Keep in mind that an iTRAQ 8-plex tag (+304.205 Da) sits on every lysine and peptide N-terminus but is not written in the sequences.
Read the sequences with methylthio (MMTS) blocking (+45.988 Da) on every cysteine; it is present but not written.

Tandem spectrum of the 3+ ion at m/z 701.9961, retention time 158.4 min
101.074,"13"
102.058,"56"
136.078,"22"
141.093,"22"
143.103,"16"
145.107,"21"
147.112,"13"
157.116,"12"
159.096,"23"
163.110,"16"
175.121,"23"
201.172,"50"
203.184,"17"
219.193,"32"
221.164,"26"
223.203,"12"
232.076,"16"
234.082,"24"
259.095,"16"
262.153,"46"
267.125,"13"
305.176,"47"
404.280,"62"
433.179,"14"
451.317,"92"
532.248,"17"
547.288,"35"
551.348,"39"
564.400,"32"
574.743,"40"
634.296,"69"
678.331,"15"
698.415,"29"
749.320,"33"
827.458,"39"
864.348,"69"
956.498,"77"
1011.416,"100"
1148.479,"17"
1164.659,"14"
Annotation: y1 (175.12), y2 (262.15), b1 (404.28), b6++ (547.29), b2 (551.35), y9++ (574.74), y5 (634.30), b8++ (678.33), b3 (698.42), y6 (749.32), b4 (827.46), y7 (864.35), b5 (956.50), y8 (1011.42), y9 (1148.48)
Likeliest peptide: VFFEEHFDDGWESR (prob. 99%)
Calculated monoisotopic mass: 2102.9641 Da
Precursor error: +1.1 ppm
Matched intensity: 52%
Bonds covered: 11 of 13
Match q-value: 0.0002

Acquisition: Organisms in this study: Lupinus albus and Lupinus mutabilis. Recorded for this sample: material: embryonic axes; time: 96 h in vitro culture; medium: Heller medium. Digestion protease: trypsin. Acquisition instrument: Q Exactive.